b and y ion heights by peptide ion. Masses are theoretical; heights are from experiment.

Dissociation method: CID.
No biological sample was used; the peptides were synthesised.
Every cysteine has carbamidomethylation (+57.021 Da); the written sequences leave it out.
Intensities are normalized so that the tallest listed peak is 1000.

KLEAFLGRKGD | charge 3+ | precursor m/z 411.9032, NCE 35
<peaks>
863.473,20 y8
792.436,20 y7
645.368,50 y6
589.334,40 b5
553.304,1000 y10 2+
532.284,150 y5
496.762,500 y9 2+
458.274,10 b8 2+
442.266,10 b4
432.240,160 y8 2+
396.722,30 y7 2+
323.188,50 y6 2+
266.646,20 y5 2+
</peaks>

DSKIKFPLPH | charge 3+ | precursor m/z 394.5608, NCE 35
<peaks>
719.409,109 b6
610.335,109 y5
572.340,255 b5
533.824,91 y9 2+
513.803,55 b9 2+
490.308,146 y8 2+
465.276,73 b8 2+
463.266,1000 y4
444.245,164 b4
426.261,200 y7 2+
408.734,36 b7 2+
369.719,55 y6 2+
366.214,109 y3
360.208,818 b6 2+
331.161,55 b3
305.671,818 y5 2+
286.674,36 b5 2+
253.130,509 y2
232.137,891 y4 2+
203.066,55 b2
183.610,55 y3 2+
156.077,146 y1
</peaks>

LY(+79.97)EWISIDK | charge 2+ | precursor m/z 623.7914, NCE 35
<peaks>
1133.491,180 y8
1100.470,160 b8
985.443,100 b7
890.462,890 y7
872.359,200 b6
785.327,330 b5
761.419,500 y6
672.243,440 b4
575.340,800 y5
567.249,160 y8 2+
486.164,450 b3
462.256,1000 y4
375.224,250 y3
357.121,580 b2
288.174,30 y5 2+
262.140,150 y2
</peaks>

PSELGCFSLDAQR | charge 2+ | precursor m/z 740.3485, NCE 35
<peaks>
1382.637,50 y12
1305.578,60 b12
1295.605,110 y11
1177.519,30 b11
1166.562,320 y10
1106.482,370 b10
1053.478,1000 y9
996.457,370 y8
991.455,60 b9
878.371,60 b8
836.426,420 y7
791.339,140 b7
691.822,110 y12 2+
689.358,490 y6
648.306,400 y11 2+
644.271,120 b6
602.326,180 y5
583.785,60 y10 2+
527.243,10 y9 2+
498.732,30 y8 2+
489.242,290 y4
484.240,60 b5
427.219,220 b4
374.215,290 y3
314.135,220 b3
303.178,40 y2
</peaks>

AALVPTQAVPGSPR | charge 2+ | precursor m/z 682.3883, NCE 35
<peaks>
1108.611,30 y11
1092.605,60 b12
1009.543,1000 y10
1005.573,10 b11
948.551,20 b10
912.490,10 y9
851.499,590 b9
811.442,20 y8
752.430,100 b8
646.870,80 y13 2+
612.346,80 y6
611.351,60 y12 2+
554.809,150 y11 2+
553.334,10 b6
513.278,760 y5
505.275,400 y10 2+
416.225,20 y4
359.204,10 y3
355.234,210 b4
272.172,30 y2
256.166,100 b3
</peaks>

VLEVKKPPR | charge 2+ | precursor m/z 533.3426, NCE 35
<peaks>
891.566,48 b8
853.525,242 y7
794.513,129 b7
724.483,323 y6
697.461,323 b6
625.414,661 y5
569.366,81 b5
497.319,1000 y4
483.808,403 y8 2+
446.287,32 b8 2+
441.271,258 b4
427.266,403 y7 2+
369.224,968 y3
362.745,258 y6 2+
342.202,516 b3
313.211,48 y5 2+
272.172,161 y2
213.160,242 b2
175.119,129 y1
</peaks>

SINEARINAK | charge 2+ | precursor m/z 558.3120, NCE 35
<peaks>
969.511,370 b9
915.501,600 y8
898.474,420 b8
801.458,210 y7
784.431,240 b7
672.415,400 y6
671.347,120 b6
601.378,110 y5
515.246,170 b5
485.259,60 b9 2+
458.254,1000 y8 2+
449.741,170 b8 2+
445.277,210 y4
444.209,90 b4
401.233,40 y7 2+
392.719,20 b7 2+
336.711,40 y6 2+
332.193,100 y3
315.166,100 b3
218.150,90 y2
201.123,100 b2
</peaks>

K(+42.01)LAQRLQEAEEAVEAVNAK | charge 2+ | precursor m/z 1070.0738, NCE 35
<peaks>
1993.035,60 b18
1921.998,130 b17
1807.955,600 b16
1784.914,20 y16
1708.886,410 b15
1656.855,70 y15
1637.849,720 b14
1508.807,910 b13
1500.754,80 y14
1409.738,580 b12
1387.670,10 y13
1338.701,610 b11
1259.611,120 y12
1209.659,420 b10
1130.569,250 y11
1080.616,330 b9
1059.532,110 y10
1009.579,760 b8
997.021,1000 b18 2+
961.503,130 b17 2+
930.489,230 y9
928.479,340 y17 2+
904.481,270 b16 2+
892.961,100 y16 2+
880.536,410 b7
854.947,260 b15 2+
828.931,110 y15 2+
819.428,350 b14 2+
801.446,340 y8
754.907,410 b13 2+
752.478,110 b6
730.409,210 y7
705.373,680 b12 2+
694.339,40 y13 2+
669.854,520 b11 2+
639.394,150 b5
631.341,320 y6
630.309,90 y12 2+
605.333,170 b10 2+
565.788,40 y11 2+
540.812,150 b9 2+
530.269,90 y10 2+
502.298,300 y5
483.293,40 b4
465.748,10 y9 2+
431.261,170 y4
355.234,30 b3
332.193,190 y3
</peaks>

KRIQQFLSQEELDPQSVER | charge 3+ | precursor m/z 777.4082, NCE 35
<peaks>
1615.844,30 b13
1416.660,30 y12
1201.570,100 y10
1129.648,40 b9
1101.561,40 y18 2+
1078.553,80 b18 2+
1072.527,200 y9
1023.511,20 y17 2+
1014.031,40 b17 2+
1001.589,50 b8
966.969,10 y16 2+
964.497,30 b16 2+
943.484,240 y8
920.981,40 b15 2+
914.557,110 b7
830.400,360 y7
808.426,500 b13 2+
801.473,40 b6
765.376,50 y13 2+
750.912,380 b12 2+
715.373,1000 y6
708.834,10 y12 2+
694.370,290 b11 2+
665.318,20 y11 2+
654.405,50 b5
629.849,170 b10 2+
618.321,30 y5
601.288,20 y10 2+
565.327,40 b9 2+
526.346,40 b4
501.298,30 b8 2+
490.262,60 y4
457.782,20 b7 2+
415.704,30 y7 2+
403.230,30 y3
358.190,60 y6 2+
304.162,20 y2
</peaks>

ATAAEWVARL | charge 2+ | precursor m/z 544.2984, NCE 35
<peaks>
956.495,40 b9
915.505,30 y8
844.468,30 y7
800.394,40 b8
773.430,40 y6
729.357,40 b7
644.388,90 y5
630.288,30 b6
508.780,20 y9 2+
478.751,1000 b9 2+
458.309,60 y4
444.209,40 b5
359.240,70 y3
315.166,10 b4
288.203,50 y2
173.092,10 b2
</peaks>

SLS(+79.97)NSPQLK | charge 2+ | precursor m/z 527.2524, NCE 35
<peaks>
907.392,100 b8
853.382,1000 y7
794.308,60 b7
686.383,160 y6
572.340,200 y5
569.197,110 b5
485.308,570 y4
483.736,80 y8 2+
482.165,90 b4
427.194,80 y7 2+
388.255,60 y3
368.122,80 b3
343.695,20 y6 2+
260.197,120 y2
201.123,340 b2
</peaks>

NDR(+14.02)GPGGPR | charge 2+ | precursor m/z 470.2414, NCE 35
<peaks>
765.364,30 b8
668.311,90 b7
611.290,40 b6
554.268,50 b5
540.289,230 y6
483.267,70 y5
457.215,30 b4
413.220,40 y8 2+
400.194,30 b3
386.215,30 y4
383.186,30 b8 2+
355.706,1000 y7 2+
329.193,20 y3
272.172,20 y2
242.137,10 y5 2+
230.077,20 b2
175.119,20 y1
</peaks>

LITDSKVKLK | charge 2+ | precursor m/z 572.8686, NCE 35
<peaks>
998.624,320 b9
918.562,890 y8
885.540,140 b8
817.514,140 y7
757.445,180 b7
702.487,240 y6
658.377,90 b6
615.455,60 y5
530.282,70 b5
516.327,190 y9 2+
499.816,110 b9 2+
487.360,160 y4
459.785,1000 y8 2+
443.250,120 b4
409.261,40 y7 2+
388.292,140 y3
351.747,90 y6 2+
328.223,40 b3
260.197,90 y2
227.175,210 b2
</peaks>

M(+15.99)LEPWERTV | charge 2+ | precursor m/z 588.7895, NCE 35
<peaks>
1059.493,10 b8
958.445,40 b7
916.452,180 y7
802.344,50 b6
787.410,1000 y6
690.357,20 y5
673.301,30 b5
530.250,450 b8 2+
515.272,40 y8 2+
504.278,40 y4
487.222,20 b4
479.726,20 b7 2+
458.730,20 y7 2+
394.208,40 y6 2+
390.169,600 b3
375.235,110 y3
345.682,20 y5 2+
261.127,250 b2
219.134,50 y2
</peaks>